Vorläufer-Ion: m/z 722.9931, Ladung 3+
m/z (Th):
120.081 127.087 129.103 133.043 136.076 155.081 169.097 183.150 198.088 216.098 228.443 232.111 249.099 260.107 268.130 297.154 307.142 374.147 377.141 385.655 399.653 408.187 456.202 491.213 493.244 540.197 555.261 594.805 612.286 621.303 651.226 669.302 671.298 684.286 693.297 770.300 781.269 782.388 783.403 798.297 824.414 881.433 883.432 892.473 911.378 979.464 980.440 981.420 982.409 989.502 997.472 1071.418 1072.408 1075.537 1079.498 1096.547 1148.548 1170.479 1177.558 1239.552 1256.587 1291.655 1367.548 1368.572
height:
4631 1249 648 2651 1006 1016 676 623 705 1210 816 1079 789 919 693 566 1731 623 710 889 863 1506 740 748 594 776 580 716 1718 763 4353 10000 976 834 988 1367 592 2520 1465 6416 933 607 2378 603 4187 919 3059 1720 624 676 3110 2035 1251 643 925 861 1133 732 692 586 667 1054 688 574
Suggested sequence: (pyro)-QHNC(cam)QFLC(cam)VNTLGGFTC(cam)K [45%] or (pyro)-QHNC(cam)QFLC(cam)VNTIGGFTC(cam)K [45%]
Leucine and isoleucine cannot be told apart here.
Ion assignments for the first candidate: 120.081 imm F, 129.103 y1-18, 133.043 imm C(cam), 198.088 NT-18 internal, 216.098 NT internal, 232.111 C(cam)V-28 internal, 249.099 b2, 260.107 C(cam)V internal, 307.142 y2, 374.147 C(cam)VN internal, 399.653 b6^2+, 408.187 y3, 456.202 b7^2+, 540.197 HNC(cam)Q internal, 555.261 y4, 612.286 y5, 651.226 b5, 669.302 y6, 684.286 b11-18^2+, 693.297 b11^2+, 770.300 a6, 781.269 b6-17, 782.388 y7, 798.297 b6, 883.432 y8, 911.378 b7, 979.464 y9-18, 980.440 y9-17, 997.472 y9, 1071.418 b8, 1079.498 y10-17, 1096.547 y10, 1170.479 b9, 1239.552 y11-17, 1256.587 y11, 1367.548 b11-18, 1368.572 b11-17

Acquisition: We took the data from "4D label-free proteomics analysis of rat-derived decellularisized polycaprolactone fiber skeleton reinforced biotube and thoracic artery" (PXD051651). Origin (species): Rattus norvegicus. Sample conditions: material: decellularized polycaprolactone fiber reinforced biotube. The enzyme used for digestion was trypsin. Precursors were fragmented using HCD; instrument: Orbitrap Fusion.